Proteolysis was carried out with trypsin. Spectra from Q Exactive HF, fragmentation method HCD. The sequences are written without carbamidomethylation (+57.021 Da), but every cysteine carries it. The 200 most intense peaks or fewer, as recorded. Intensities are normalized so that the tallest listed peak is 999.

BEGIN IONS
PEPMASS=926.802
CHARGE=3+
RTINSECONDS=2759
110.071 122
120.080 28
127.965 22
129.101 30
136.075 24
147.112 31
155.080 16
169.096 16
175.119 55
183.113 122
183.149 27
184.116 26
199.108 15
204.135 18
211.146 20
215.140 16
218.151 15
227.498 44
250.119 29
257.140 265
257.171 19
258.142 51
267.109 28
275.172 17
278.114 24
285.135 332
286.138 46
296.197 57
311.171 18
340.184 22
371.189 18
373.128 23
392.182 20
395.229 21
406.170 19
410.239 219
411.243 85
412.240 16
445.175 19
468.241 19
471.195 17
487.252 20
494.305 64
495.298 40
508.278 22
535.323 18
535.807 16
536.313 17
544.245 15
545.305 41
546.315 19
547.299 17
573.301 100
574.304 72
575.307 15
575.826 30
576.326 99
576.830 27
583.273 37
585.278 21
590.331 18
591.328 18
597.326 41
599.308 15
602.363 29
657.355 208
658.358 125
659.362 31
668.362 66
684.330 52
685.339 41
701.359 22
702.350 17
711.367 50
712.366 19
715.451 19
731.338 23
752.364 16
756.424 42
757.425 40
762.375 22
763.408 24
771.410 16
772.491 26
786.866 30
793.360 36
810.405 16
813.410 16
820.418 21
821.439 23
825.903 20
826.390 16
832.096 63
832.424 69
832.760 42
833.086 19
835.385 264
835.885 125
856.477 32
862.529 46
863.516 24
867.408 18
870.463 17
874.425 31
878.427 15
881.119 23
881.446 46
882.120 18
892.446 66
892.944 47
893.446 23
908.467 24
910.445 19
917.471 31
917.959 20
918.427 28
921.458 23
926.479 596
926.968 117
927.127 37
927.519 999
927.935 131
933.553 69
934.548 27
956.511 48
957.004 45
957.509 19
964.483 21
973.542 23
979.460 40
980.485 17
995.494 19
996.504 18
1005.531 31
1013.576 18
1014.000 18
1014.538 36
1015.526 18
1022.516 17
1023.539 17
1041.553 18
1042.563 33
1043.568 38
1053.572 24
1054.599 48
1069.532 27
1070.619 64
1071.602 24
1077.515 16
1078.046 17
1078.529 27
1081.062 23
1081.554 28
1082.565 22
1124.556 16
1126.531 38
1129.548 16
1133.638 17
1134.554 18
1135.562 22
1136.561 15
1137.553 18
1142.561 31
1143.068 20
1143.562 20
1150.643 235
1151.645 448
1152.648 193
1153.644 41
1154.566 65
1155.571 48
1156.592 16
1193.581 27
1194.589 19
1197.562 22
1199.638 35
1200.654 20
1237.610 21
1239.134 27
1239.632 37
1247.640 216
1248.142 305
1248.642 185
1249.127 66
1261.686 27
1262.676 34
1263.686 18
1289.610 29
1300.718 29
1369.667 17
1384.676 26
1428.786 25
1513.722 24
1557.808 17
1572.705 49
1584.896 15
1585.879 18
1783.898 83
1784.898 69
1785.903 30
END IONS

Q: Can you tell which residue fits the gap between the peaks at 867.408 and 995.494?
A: The separation is 128.086, consistent with lysine (K) at residue mass 128.095.

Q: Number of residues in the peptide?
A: It contains 23 residues.

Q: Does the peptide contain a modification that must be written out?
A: No.

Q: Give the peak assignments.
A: 175.119 = y1, 602.363 = y5, 715.451 = y6, 862.529 = y7, 933.553 = y8, 1070.619 = y9, 535.807 = y9^2, 1199.638 = y10, 1300.718 = y11, 1428.786 = y12, 1557.808 = y13, 1783.898 = y15, 892.446 = y15^2, 956.511 = y16^2, 1014.000 = y17^2, 1078.046 = y18^2, 1142.561 = y19^2, 1247.640 = y21^2, 832.096 = y21^3, 881.119 = y22^3, 285.135 = b2, 752.364 = b6, 867.408 = b7, 995.494 = b8, 1053.572 = y9-NH3, 1069.532 = y18-NH3^2, 1239.134 = y21-NH3^2, 731.338 = b12-NH3^2, 257.140 = a2, 340.184 = PLE internal, 583.273 = PLEQD internal, 711.367 = PLEQDK internal, 110.071 = imm H, 120.080 = imm F, 258.142 = a2 M+1, 286.138 = b2 M+1, 536.313 = y9^2 M+1, 712.366 = PLEQDK internal M+1, 832.424 = y21^3 M+1, 832.760 = y21^3 M+2, 881.446 = y22^3 M+1, 892.944 = y15^2 M+1, 893.446 = y15^2 M+2, 934.548 = y8 M+1, 996.504 = b8 M+1, 1143.068 = y19^2 M+1, 1143.562 = y19^2 M+2, 1239.632 = y21-NH3^2 M+1, 1248.142 = y21^2 M+1, 1248.642 = y21^2 M+2, 1784.898 = y15 M+1, 1785.903 = y15 M+2

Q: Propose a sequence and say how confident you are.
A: HFPLEQDKPEEQTEHAFINVLTR
Conf.: almost certain